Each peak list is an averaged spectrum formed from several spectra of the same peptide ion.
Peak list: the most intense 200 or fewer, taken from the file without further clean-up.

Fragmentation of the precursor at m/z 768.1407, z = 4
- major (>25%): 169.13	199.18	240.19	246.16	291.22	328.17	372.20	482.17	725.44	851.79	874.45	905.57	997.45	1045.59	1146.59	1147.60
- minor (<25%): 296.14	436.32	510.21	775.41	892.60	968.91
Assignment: ILTSAGVTMIEGAGSLVDAHTVEVSQPDGSK [tentative]
Fragment annotation:
- a2, 199.18
- y3, 291.22
- b3, 328.17
- b8++, 372.20
- b8-H2O, 725.44
- b9, 874.45
- y20-NH3++ or y20-H2O++, 968.91
- y10, 1045.59
- y11, 1146.59
- y11 iso1, 1147.60

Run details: Taxonomy: Zea mays. Tandem mass spectra were obtained by HCD. Fragment masses are of low resolution, good to about 0.5 m/z.